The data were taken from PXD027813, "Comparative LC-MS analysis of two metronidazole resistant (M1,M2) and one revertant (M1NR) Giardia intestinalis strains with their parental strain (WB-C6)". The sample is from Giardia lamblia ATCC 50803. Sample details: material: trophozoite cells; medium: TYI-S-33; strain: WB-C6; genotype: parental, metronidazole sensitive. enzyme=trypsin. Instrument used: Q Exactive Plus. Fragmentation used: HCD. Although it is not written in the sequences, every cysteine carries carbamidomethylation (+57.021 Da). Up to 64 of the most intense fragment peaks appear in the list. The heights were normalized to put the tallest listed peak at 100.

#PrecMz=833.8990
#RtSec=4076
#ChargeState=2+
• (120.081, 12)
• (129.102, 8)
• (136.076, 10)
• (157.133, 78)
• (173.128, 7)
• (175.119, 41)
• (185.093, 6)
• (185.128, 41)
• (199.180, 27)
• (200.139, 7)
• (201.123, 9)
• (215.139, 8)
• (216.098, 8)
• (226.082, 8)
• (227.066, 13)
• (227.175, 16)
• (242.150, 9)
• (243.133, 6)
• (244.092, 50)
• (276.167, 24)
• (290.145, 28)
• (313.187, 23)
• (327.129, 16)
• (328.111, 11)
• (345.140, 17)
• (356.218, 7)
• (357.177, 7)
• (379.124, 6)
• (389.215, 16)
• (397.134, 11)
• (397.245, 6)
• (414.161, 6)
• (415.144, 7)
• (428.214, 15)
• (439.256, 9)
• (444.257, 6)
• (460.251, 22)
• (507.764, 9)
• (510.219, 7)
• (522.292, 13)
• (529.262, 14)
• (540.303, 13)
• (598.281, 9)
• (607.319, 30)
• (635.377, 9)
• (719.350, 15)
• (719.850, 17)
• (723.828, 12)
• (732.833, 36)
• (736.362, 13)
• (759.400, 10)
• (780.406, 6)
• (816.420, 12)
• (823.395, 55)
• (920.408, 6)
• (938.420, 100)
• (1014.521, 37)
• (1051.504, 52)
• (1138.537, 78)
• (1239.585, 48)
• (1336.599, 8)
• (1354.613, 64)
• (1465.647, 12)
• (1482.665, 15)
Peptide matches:
#1 AIQDTSIDSEFAVDR [0.80]
#2 ALQDTSIDSEFAVDR [0.20]
These differ only by I and L, which have the same mass.
Precursor neutral mass: 1665.783 Da
Matched peaks under the best match: 120.081 is imm(F), 157.133 is a2, 173.128 is SI-CO internal, 175.119 is y1, 185.128 is b2, 201.123 is SI internal, 216.098 is QD-CO internal, 242.150 is IQ internal, 244.092 is QD internal, 290.145 is y2, 313.187 is b3, 327.129 is QDT-H2O internal, 345.140 is QDT internal, 357.177 is IQD internal, 389.215 is y3, 428.214 is b4, 460.251 is y4, 529.262 is b5, 598.281 is b6-H2O, 607.319 is y5, 732.833 is y13-H2O 2+, 736.362 is y6, 823.395 is y7, 920.408 is y8-H2O, 938.420 is y8, 1051.504 is y9, 1138.537 is y10, 1239.585 is y11, 1336.599 is y12-H2O, 1354.613 is y12, 1465.647 is y13-NH3, 1482.665 is y13